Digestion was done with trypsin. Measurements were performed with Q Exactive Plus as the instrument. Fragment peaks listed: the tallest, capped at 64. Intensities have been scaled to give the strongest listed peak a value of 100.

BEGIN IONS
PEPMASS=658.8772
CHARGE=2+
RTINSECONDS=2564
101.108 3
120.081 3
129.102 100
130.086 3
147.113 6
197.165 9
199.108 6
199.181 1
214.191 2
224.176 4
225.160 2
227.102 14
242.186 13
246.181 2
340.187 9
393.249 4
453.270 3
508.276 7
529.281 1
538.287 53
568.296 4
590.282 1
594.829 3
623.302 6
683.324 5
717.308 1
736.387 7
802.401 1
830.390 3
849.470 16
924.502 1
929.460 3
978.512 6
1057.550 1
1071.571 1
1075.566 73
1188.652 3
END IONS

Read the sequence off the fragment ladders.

Given a precursor m/z of 658.8772 and a charge of 2+, the neutral mass equals 1315.740 Da.

The y ions, taken from the C-terminus, build up from water plus a proton (19.018):
y1 147.113: +128.095 = K
y2 246.181: +99.068 = V
y3 393.249: +147.068 = F
y4 508.276: +115.027 = D
y5 623.302: +115.026 = D
y6 736.387: +113.085 = L/I
y7 849.470: +113.083 = L/I
y8 978.512: +129.042 = E
y9 1075.566: +97.054 = P
y10 1188.652: +113.086 = L/I
Intact peptide (MH+) less the final y ion: 128.10 = K

b series, N-terminal residue first, counted from a proton (1.007):
b2 242.186: +241.179 = possibly K + L/I
b? 924.502: +682.316 = an open gap
b? 1071.571: +147.069 = F
Going from the last b ion to the whole peptide (MH+ minus water): 227.17 = possibly K + V

The peptide assignment is KIPELIDDFVK, for which the calculated mass is 1315.739 Da. The masses do not tell L from I, so that choice is not read from the ladders.

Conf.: secure, 99%
Annotated peaks:
- y1, 147.113
- y2, 246.181
- y3, 393.249
- y4, 508.276
- y5, 623.302
- y6, 736.387
- y7, 849.470
- y8, 978.512
- y9, 1075.566
- y9^2, 538.287
- y10, 1188.652
- y10^2, 594.829
- b2, 242.186
- b8, 924.502
- b9, 1071.571
- y1-H2O, 129.102
- y1-NH3, 130.086
- y9-H2O, 1057.550
- y9-H2O^2, 529.281
- b2-H2O, 224.176
- b2-NH3, 225.160
- a1, 101.108
- a2, 214.191
- int PE-CO, 199.108
- int PE, 227.102
- int IPE, 340.187
- int IPEL, 453.270
- int PELID, 568.296
- int PELIDD, 683.324
- immonium F, 120.081